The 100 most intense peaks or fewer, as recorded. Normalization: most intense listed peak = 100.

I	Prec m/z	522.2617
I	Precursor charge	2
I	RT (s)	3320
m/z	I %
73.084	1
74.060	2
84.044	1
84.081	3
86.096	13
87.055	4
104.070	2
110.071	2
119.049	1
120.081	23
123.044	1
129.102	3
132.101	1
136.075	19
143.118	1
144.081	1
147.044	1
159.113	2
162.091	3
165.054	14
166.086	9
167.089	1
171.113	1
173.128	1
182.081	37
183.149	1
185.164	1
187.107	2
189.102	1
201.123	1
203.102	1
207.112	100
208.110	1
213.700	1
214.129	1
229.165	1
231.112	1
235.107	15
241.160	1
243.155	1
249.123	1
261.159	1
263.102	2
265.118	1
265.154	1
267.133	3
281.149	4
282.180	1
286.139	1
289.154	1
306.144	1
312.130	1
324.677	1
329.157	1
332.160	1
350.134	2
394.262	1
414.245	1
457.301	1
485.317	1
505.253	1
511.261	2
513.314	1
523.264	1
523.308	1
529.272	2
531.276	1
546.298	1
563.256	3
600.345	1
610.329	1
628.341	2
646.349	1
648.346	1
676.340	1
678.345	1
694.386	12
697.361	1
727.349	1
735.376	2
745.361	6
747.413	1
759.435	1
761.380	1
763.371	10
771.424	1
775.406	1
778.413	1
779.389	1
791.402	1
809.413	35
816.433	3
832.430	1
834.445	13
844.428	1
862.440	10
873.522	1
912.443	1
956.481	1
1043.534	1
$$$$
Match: SFDGRISVY (confident, 99%)
PTMs: none; Elemental formula: C47H70N12O15; Error: +0.5 ppm; Share of listed intensity explained: 76%; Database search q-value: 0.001; Source protein: Protein transport protein Sec31A (SEC31A, O94979); Location: 323-331; Precursor neutral mass: 1042.509 Da
Peak labels:
182.081,y1
281.149,y2
694.386,y6
809.413,y7
956.481,y8
235.107,b2
350.134,b3
563.256,b5
676.340,b6
763.371,b7
862.440,b8
791.402,y7-H2O
745.361,b7-H2O
844.428,b8-H2O
207.112,a2
648.346,a6
735.376,a7
834.445,a8
159.113,internal SV-CO
173.128,internal IS-CO
187.107,internal SV
201.123,internal IS
214.129,internal GR
263.102,internal FD
329.157,internal DGR
414.245,internal GRIS
86.096,immonium L/I
120.081,immonium F
136.075,immonium Y

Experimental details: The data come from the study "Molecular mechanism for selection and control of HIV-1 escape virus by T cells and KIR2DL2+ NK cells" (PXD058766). Species in the dataset: Homo sapiens and Human immunodeficiency virus 1. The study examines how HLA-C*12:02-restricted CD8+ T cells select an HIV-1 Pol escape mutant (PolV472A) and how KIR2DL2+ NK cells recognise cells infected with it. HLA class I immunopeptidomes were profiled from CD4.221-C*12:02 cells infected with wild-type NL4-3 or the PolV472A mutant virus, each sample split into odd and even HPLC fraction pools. Sample conditions: strain: CD4.221-C*12:02; material: B lymphoblastoid cells; treatment: HIV-1 NL4-3 infection; genotype: virus wild type; time: 3 days post infection; extract: HLA class I peptides (W6/32 immunoprecipitation); fraction: odd fraction pool. Peptides analyzed as is, no protease digest. Instrument | Q Exactive HF.